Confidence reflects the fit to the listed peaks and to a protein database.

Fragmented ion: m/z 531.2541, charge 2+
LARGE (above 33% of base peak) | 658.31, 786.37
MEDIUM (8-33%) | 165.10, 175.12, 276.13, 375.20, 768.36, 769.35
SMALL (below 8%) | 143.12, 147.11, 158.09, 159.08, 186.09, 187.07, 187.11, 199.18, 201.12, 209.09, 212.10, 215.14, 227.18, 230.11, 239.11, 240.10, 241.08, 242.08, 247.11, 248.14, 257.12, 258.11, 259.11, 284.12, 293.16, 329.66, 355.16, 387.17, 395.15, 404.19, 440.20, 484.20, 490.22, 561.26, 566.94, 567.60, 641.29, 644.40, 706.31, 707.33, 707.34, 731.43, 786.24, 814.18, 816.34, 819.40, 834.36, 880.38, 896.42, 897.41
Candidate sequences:
1) FQQPADAER: 0.99
PTMs: none; Elemental formula: C45H68N14O16; Calculated monoisotopic mass: 1060.4938 Da; Precursor mass error: -0.1 ppm; Backbone bonds with an ion: 6 of 8; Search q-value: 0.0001; Observed mass: 1060.494 Da; Specificity: one end was not made by the enzyme; Order not shown by the fragments: F1-Q2, A7-E8
Fragment ions: y6 = 658.31, y7 = 786.37, b2 = 276.13, y7-H2O = 768.36, y7-NH3 = 769.35, y3 = 375.20, y1 = 175.12, b2-NH3 = 259.11, y5 = 561.26, y8-NH3 = 897.41, b3 = 404.19, y4 = 490.22, y6 2+ = 329.66, y8-H2O = 896.42, b3-NH3 = 387.17, int QQ = 257.12, int ADA = 258.11, y6-NH3 = 641.29, int PADA = 355.16, int PAD = 284.12, a2 = 248.14, int PADAE = 484.20, y1-NH3 = 158.09, int AD = 187.07, int AD-CO = 159.08

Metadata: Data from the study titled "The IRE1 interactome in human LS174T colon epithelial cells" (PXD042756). The sample comes from Homo sapiens. The sample: strain: LS174T; material: colon epithelial cell line. Digestion was done with trypsin. Data were collected on Q Exactive. Fragment peaks have been charge-reduced to 1+ wherever their charge could be determined.